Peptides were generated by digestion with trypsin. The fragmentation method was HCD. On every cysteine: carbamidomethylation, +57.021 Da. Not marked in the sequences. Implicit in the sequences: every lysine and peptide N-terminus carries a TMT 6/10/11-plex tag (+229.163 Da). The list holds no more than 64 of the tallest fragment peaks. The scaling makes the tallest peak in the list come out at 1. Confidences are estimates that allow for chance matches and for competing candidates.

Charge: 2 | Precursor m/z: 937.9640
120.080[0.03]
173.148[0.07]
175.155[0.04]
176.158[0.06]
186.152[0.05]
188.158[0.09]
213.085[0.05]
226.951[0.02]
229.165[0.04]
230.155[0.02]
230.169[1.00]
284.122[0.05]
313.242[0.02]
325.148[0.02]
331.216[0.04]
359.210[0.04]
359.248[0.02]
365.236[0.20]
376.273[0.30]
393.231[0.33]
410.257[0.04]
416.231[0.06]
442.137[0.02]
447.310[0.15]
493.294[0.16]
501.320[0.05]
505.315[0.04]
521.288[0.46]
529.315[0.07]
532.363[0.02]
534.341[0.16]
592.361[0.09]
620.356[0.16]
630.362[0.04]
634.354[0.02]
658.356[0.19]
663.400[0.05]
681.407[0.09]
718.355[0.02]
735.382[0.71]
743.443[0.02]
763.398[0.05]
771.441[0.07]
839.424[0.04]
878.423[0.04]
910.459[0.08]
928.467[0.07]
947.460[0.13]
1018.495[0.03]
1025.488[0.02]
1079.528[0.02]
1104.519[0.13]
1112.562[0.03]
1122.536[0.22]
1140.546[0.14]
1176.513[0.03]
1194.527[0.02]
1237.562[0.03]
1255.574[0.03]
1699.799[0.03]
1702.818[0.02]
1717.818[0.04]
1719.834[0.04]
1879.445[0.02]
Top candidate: unidentified